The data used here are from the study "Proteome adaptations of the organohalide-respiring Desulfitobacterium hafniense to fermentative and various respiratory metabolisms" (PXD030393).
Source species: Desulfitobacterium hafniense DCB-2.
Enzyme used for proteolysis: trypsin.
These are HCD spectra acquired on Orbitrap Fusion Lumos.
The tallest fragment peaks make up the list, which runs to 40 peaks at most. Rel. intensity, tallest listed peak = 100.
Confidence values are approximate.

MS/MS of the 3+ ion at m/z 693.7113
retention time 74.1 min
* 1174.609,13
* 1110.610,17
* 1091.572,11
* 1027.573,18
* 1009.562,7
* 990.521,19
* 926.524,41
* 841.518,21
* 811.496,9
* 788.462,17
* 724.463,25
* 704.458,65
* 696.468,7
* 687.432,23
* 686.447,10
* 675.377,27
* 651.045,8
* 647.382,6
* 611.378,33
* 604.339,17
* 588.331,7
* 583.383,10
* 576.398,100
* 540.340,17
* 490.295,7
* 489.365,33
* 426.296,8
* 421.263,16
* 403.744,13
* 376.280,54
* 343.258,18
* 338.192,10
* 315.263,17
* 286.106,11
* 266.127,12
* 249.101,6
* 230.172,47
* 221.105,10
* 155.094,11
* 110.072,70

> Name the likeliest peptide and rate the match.
(+229.16)-LM(+15.99)NAISDTM(+15.99)HQSLK(+229.16)
Certainty: 99%

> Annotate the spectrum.
110.072 imm(H)
230.172 whole tag
266.127 int HQ
315.263 a1
343.258 b1
376.280 y1
421.263 y5++
426.296 b2-CH4SO
489.365 y2
490.295 b2
540.340 b3-CH4SO
576.398 y3
604.339 b3
611.378 b4-CH4SO
647.382 a4
675.377 b4
686.447 y4-H2O
687.432 y4-NH3
704.458 y4
724.463 b5-CH4SO
788.462 b5
811.496 b6-CH4SO
841.518 y5
926.524 b7-CH4SO
990.521 b7
1027.573 b8-CH4SO
1091.572 b8
1174.609 b9-CH4SO